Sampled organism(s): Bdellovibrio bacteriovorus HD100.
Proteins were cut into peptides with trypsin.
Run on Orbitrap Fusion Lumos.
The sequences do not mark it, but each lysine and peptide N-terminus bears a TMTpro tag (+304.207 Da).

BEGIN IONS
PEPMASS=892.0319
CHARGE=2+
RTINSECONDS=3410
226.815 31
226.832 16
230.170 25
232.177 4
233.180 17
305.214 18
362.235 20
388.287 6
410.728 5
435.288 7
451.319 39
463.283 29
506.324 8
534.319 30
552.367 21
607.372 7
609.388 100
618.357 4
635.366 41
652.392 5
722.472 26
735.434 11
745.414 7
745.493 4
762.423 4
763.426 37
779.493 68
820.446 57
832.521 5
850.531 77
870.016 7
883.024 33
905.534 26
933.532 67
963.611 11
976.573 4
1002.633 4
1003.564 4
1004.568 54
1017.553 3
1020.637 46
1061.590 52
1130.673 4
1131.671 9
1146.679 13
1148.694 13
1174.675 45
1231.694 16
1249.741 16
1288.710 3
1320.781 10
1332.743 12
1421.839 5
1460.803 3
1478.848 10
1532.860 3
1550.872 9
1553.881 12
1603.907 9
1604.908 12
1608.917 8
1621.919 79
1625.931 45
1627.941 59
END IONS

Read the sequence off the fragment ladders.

The precursor sits at m/z 892.0319 with charge 2+, so the neutral mass is 1782.049 Da.

y-ion series, C-terminus onward, starting at 19.018 (water plus a proton):
y1 451.319: +432.301 = K(+304.21)
y2 552.367: +101.048 = T
y3 609.388: +57.021 = G
y4 722.472: +113.084 = L/I
y5 779.493: +57.021 = G
y6 850.531: +71.038 = A
y7 963.611: +113.080 = L/I
y8 1020.637: +57.026 = G
y9 1148.694: +128.057 = Q
y10 1249.741: +101.047 = T
y11 1320.781: +71.040 = A
y12 1421.839: +101.058 = T
Subtract the last y ion from the whole peptide (MH+): 361.22 = G with the terminal +304.21

The b ions, taken from the N-terminus, build up from a proton (1.007):
b1 362.235: +361.228 = G with the terminal +304.21
b2 463.283: +101.048 = T
b3 534.319: +71.036 = A
b4 635.366: +101.047 = T
b5 763.426: +128.060 = Q
b6 820.446: +57.020 = G
b7 933.532: +113.086 = L/I
b8 1004.568: +71.036 = A
b9 1061.590: +57.022 = G
b10 1174.675: +113.085 = L/I
b11 1231.694: +57.019 = G
b12 1332.743: +101.049 = T
MH+ minus water minus the last b ion: 432.30 = K(+304.21)

GTATQGIAGIGTK matches; calculated mass 1782.050 Da. The ladders do not distinguish L from I.

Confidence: 99%
Assigned peaks:
609.388 → y3
850.531 → y6
779.493 → y5
933.532 → b7
820.446 → b6
1004.568 → b8
1061.590 → b9
1020.637 → y8
1174.675 → b10
635.366 → b4
451.319 → y1
763.426 → b5
883.024 → parent-18(2+)
534.319 → b3
463.283 → b2
905.534 → a7
722.472 → y4
552.367 → y2
362.235 → b1
305.214 → tag ion
1231.694 → b11
1249.741 → y10
1148.694 → y9
1146.679 → a10
1332.743 → b12
735.434 → a5
963.611 → y7
1320.781 → y11
1131.671 → y9-17
506.324 → a3
435.288 → a2
745.414 → b5-18
607.372 → a4
1421.839 → y12
832.521 → y6-18
1002.633 → y8-18
1130.673 → y9-18
976.573 → a8